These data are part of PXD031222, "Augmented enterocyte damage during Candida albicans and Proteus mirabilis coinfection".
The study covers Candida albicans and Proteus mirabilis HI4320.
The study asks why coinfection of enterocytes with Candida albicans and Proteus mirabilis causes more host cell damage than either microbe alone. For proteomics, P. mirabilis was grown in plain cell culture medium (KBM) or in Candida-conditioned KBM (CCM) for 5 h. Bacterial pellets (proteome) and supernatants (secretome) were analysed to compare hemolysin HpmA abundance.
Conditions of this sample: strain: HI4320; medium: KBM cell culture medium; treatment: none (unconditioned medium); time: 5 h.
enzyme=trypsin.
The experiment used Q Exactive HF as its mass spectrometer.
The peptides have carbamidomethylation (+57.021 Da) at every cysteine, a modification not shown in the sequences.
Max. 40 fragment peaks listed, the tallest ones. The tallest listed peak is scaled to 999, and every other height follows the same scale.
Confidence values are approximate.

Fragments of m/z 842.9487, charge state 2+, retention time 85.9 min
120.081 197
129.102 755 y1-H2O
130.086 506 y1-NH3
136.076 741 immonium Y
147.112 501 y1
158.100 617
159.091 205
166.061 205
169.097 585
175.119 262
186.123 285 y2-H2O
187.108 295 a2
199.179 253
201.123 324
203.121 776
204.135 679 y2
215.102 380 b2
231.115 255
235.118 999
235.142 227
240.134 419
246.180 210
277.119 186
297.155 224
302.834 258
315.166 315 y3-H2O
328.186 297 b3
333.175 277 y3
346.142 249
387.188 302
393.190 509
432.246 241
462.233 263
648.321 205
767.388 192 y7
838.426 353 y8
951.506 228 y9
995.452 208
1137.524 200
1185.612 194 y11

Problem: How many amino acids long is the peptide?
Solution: Number of residues: 16.

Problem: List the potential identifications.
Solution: VDIATPHIAGYTLEGK
Confidence: firm

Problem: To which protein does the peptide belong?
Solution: Erythronate-4-phosphate dehydrogenase (pdxB, B4EZF9, Proteus mirabilis), residues 248 to 263.